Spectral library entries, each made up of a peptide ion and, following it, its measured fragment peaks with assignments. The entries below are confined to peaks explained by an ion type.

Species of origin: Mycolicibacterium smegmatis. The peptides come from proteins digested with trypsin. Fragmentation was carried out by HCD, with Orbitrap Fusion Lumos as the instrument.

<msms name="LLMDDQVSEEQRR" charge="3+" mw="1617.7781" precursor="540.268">
<mz_array>175.118 199.180 227.174 452.234 459.277 490.158 507.753 516.263 573.776 631.289 688.298 696.809 753.351 787.366 886.435</mz_array>
<intensity_array>27 272 88 11 15 12 25 163 200 191 28 999 234 35 12</intensity_array>
<assignment>"y1" "a2" "b2" "y7(2+)" "y3" "internal-MDDQ" "y8-17(2+)" "y8(2+)" "y9(2+)" "y10(2+)" "y11-17(2+)" "y11(2+)" "y12(2+)" "y6-17" "y7-17"</assignment>
</msms>
Confidence: 99%

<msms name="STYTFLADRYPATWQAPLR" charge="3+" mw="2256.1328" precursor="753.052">
<mz_array>159.090 161.092 189.087 237.122 249.122 265.117 334.138 343.174 385.254 435.187 456.292 582.250 584.349 679.869 737.382 770.425 772.899 829.442 871.476 894.468 902.974 953.500 1035.031 1039.564</mz_array>
<intensity_array>83 108 256 111 87 105 207 83 143 93 270 100 352 345 328 204 868 999 231 113 945 788 563 273</intensity_array>
<assignment>"imm W" "a2" "b2" "internal-TY-28" "internal-TF" "internal-TY" "b3-18" "internal-ADR" "y3" "b4-18" "y4" "b5-18" "y5" "y11(2+)" "y12(2+)" "y6" "y13(2+)" "y14(2+)" "y7" "y15-17(2+)" "y15(2+)" "y16(2+)" "y17(2+)" "y9"</assignment>
</msms>
Confidence: 99%

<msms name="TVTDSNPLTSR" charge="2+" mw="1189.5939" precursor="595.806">
<mz_array>173.128 201.122 363.198 573.333 687.375 774.407 889.431 990.481</mz_array>
<intensity_array>999 397 70 451 114 210 182 566</intensity_array>
<assignment>"a2" "b2" "y3" "y5" "y6" "y7" "y8" "y9"</assignment>
</msms>
Confidence: 99%